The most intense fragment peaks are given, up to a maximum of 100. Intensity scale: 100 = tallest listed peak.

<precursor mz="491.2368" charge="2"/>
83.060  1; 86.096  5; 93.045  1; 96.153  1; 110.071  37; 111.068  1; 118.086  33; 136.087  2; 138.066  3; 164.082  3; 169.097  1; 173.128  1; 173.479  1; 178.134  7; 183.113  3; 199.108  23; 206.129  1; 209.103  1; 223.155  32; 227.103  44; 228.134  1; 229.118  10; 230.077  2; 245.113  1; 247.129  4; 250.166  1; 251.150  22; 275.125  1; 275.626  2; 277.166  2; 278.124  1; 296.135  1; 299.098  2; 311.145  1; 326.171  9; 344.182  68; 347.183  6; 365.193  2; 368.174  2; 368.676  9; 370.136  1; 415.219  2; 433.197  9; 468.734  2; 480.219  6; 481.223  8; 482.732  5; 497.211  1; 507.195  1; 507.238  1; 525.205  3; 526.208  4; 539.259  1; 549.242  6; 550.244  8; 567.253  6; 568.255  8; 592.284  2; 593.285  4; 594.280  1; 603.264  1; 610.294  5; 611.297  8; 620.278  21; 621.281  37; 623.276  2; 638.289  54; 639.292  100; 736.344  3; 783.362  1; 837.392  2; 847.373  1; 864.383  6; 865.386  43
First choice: HINDSAPEV (prob. 99%)
Chemical formula: C41H64N12O16 | Calculated monoisotopic mass: 980.4563 Da | Explained intensity: 57% | Bond coverage: 7 of 8 | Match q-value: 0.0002 | Protein: Cytoskeleton-associated protein 5 (CKAP5, Q14008) | Protein positions: 447-455 | Species: Homo sapiens
Interpreted peaks:
- y1, 118.086
- y2, 247.129
- y3, 344.182
- y4, 415.219
- b2, 251.150
- b3, 365.193
- b4, 480.219
- b5, 567.253
- b6, 638.289
- b7(2+), 368.174
- b8, 864.383
- y2-H2O, 229.118
- y3-H2O, 326.171
- b3-H2O, 347.183
- b5-H2O, 549.242
- b5-H2O(2+), 275.125
- b6-H2O, 620.278
- a2, 223.155
- a5, 539.259
- a6, 610.294
- int AP, 169.097
- int PE-CO, 199.108
- int PE, 227.103
- int IN, 228.134
- int ND, 230.077
- immonium L/I, 86.096
- immonium H, 110.071

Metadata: The sample analysed here came from Homo sapiens. Recorded for this sample: run type: fraction series; strain: SK-N-MC expressing HLA-A*02:01; material: cells; health: Ewing sarcoma; treatment: interferon gamma; dose: 100 IU/mL; time: 24 h; extract: HLA class I peptides (bb7.2 immunoprecipitation); fraction: 1. The peptides went into the measurement without being digested by a protease. Spectra were recorded on Orbitrap Fusion using HCD fragmentation.